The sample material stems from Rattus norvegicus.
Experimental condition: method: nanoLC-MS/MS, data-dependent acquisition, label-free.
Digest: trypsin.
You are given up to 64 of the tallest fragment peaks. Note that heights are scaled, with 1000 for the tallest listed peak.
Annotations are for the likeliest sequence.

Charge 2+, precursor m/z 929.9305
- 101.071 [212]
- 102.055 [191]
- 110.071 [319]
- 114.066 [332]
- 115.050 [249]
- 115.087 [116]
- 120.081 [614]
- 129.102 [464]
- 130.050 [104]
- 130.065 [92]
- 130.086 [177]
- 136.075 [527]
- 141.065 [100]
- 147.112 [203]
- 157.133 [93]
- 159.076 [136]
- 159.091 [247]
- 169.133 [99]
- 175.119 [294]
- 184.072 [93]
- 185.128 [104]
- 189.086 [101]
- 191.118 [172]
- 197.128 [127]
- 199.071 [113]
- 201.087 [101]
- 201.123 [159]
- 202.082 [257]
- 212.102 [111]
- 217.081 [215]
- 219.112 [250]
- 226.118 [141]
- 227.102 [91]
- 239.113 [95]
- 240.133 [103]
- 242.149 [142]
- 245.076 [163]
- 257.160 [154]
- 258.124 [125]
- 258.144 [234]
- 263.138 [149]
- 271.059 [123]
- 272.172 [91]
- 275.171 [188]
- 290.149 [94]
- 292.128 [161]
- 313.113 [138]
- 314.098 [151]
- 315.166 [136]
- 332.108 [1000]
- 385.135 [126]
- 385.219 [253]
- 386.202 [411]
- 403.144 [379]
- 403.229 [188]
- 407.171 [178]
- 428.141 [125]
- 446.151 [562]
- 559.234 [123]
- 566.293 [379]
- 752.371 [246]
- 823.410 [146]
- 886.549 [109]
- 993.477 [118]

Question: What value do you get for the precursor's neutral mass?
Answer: 1857.846 Da, which is the difference m/z − 1.00728 multiplied by 2.

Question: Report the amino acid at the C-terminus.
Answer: Lysine, symbol K.

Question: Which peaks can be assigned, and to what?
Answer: 147.11 is y1 | 275.17 is y2 | 403.23 is y3 | 566.29 is y4 | 752.37 is y5 | 823.41 is y6 | 115.05 is b1 | 202.08 is b2 | 446.15 is b4 | 559.23 is b5 | 129.10 is y1-H2O | 130.09 is y1-NH3 | 257.16 is y2-H2O | 258.14 is y2-NH3 | 385.22 is y3-H2O | 386.20 is y3-NH3 | 184.07 is b2-H2O | 313.11 is b3-H2O | 428.14 is b4-H2O | 314.10 is SED-H2O internal | 315.17 is SNL internal | 332.11 is SED internal | 101.07 is imm(Q) | 102.06 is imm(E) | 136.08 is imm(Y) | 159.09 is imm(W)

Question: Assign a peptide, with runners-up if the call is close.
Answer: (carb)-ASEDIYSNLAWYQQK
Certainty: 0.85
Alternative assignments: something else [0.15]

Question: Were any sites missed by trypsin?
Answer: Missed cleavages: none.

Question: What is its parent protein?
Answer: RCG53375 (rCG_53375, A6KMZ9), residues 45 to 59 (shared; other genes: 3).

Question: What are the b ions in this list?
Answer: b1, b2, b4 and b5.